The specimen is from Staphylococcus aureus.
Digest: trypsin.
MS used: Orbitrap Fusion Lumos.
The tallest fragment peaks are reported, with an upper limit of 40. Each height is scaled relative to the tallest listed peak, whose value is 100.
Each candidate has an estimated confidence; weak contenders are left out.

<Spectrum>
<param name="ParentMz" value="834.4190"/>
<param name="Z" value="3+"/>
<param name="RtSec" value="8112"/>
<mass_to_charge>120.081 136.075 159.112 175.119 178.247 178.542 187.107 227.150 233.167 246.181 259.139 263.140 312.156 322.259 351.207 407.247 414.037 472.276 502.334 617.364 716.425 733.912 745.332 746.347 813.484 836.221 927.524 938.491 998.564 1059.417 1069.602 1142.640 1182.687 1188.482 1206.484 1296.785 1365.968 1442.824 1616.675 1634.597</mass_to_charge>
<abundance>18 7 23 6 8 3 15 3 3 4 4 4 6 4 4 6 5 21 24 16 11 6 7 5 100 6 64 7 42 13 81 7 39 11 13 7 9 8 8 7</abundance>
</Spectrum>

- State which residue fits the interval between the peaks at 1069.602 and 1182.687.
  The spacing comes out at 113.085. That corresponds to leucine or isoleucine (L/I), residue mass 113.084.

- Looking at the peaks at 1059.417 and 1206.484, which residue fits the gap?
  The spacing of 147.067 matches phenylalanine (F), whose residue mass is 147.068.

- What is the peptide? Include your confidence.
  SVMDSGFDGYFLIAANPVDILTR
Confidence: confident, 99%

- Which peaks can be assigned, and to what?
  175.119 = y1 +R, 502.334 = y4 +ILT, 617.364 = y5 +D, 716.425 = y6 +V, 813.484 = y7 +P, 407.247 = y7^2, 927.524 = y8 +N, 998.564 = y9 +A, 1069.602 = y10 +A, 1182.687 = y11 +I, 1442.824 = y13 +FL, 187.107 = b2 +SV, 1059.417 = b10, 1206.484 = b11 +F, 259.139 = y2-NH3, 1188.482 = b11-H2O, 159.112 = a2, 312.156 = internal-PVD, 120.081 = Imm-F, 136.075 = Imm-Y

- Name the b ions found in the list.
  b2, b10 and b11.